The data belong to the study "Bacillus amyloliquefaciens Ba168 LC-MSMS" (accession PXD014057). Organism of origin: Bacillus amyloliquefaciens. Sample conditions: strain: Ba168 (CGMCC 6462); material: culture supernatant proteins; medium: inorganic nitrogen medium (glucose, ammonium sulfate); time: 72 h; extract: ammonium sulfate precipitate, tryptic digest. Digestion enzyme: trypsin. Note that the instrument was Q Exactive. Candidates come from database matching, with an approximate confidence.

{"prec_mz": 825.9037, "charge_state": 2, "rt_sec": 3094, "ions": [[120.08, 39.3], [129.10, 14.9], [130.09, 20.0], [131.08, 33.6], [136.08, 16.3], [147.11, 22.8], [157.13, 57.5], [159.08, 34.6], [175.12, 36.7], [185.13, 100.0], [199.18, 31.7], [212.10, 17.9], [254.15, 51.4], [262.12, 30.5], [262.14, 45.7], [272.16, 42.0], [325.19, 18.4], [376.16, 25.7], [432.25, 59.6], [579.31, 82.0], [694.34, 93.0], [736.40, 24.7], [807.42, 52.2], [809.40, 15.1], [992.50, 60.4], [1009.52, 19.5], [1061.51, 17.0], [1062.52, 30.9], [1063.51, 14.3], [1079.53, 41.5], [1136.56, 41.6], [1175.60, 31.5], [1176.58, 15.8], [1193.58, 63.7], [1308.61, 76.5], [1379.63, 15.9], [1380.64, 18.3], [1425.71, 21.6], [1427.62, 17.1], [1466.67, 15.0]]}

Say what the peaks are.
185.13 → b2
694.34 → y6
579.31 → y5
1308.61 → y13
1193.58 → y12
992.50 → y9
432.25 → y4
157.13 → a2
807.42 → y7
254.15 → b3-H2O
262.14 → y2
272.16 → b3
1136.56 → y11
1079.53 → y10
120.08 → imm. F
159.08 → AS internal
131.08 → AS-CO internal
1062.52 → y10-NH3
147.11 → y1
130.09 → y1-NH3
325.19 → b4-H2O
1061.51 → y10-H2O
1379.63 → y14
1466.67 → y15
129.10 → y1-H2O

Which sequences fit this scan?
* IASAN(+0.98)GGSGQIDFGLDK | firm, 99%

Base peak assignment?
The peak at m/z 185.13 belongs to b2, i.e. the first 2 residues (IA), charge 1+.

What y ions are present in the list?
y1, y2, y4, y5, y6, y7, y9, y10, y11, y12, y13, y14 and y15.

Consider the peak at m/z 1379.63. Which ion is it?
Assignment for m/z 1379.63: y14, i.e. the last 14 residues (ANGGSGQIDFGLDK), charge 1+.

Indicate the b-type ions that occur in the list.
b2 and b3.